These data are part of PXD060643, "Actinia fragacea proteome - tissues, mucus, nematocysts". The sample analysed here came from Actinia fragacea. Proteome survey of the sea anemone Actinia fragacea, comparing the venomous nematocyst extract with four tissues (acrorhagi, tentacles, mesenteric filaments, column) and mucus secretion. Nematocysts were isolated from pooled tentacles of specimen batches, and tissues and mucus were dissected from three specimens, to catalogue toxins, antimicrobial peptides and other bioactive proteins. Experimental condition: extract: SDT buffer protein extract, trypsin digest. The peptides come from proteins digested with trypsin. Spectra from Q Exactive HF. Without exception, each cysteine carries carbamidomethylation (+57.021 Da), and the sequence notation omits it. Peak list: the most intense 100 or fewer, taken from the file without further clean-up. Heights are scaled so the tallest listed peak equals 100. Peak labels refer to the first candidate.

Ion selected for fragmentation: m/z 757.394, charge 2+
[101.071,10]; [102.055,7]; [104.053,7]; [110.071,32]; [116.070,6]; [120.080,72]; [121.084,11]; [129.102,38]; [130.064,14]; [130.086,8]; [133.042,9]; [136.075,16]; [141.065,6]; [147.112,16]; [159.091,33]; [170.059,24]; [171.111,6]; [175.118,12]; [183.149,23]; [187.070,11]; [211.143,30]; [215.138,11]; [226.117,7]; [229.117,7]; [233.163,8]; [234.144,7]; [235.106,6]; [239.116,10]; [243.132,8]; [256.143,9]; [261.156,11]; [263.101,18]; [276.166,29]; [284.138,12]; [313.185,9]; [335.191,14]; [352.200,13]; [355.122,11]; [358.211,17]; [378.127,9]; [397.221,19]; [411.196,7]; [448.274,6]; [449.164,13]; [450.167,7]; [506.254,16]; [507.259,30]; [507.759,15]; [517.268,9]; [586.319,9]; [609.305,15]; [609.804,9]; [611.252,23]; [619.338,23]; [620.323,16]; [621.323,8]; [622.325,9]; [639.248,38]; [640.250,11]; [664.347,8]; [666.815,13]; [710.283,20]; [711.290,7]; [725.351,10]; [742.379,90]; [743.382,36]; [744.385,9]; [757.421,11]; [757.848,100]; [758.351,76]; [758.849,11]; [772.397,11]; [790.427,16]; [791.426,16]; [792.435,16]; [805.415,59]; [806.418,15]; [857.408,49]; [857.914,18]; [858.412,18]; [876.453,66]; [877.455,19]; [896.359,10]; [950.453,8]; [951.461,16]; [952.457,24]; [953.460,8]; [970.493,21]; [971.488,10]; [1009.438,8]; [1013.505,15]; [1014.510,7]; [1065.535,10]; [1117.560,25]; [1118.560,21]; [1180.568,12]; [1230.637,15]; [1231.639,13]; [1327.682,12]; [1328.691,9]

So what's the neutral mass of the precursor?
Using (m/z − 1.00728) × 2, the mass is 1512.773 Da.

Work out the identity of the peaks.
742.379 [y7] | 120.080 [imm. F] | 857.408 [y8] | 129.102 [y1-H2O] | 743.382 [y7+i] | 159.091 [imm. W] | 1117.560 [y10] | 1118.560 [y10+i] | 970.493 [y9] | 397.221 [b3] | 858.412 [y8+i] | 358.211 [PLF internal] | 147.112 [y1] | 1230.637 [y11] | 1231.639 [y11+i] | 284.138 [b2] | 1327.682 [y12] | 121.084 [imm. F+i] | 772.397 [b6] | 261.156 [y2] | 101.071 [imm. Q] | 725.351 [y7-NH3] | 971.488 [y9+i] | 586.319 [PLFID internal] | 517.268 [y5] | 744.385 [y7+2i] | 256.143 [a2] | 1328.691 [y12+i] | 130.086 [y1-NH3] | 664.347 [y12²⁺] | 411.196 [PQGQ internal]

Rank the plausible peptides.
WPLFIDPQGQANK
How sure: near certain, 99%

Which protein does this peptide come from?
Dynein heavy chain 1, axonemal-like (LOC116292435, A0A6P8HGS5, Actinia tenebrosa), residues 1713 to 1725.

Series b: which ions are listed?
b2, b3 and b6.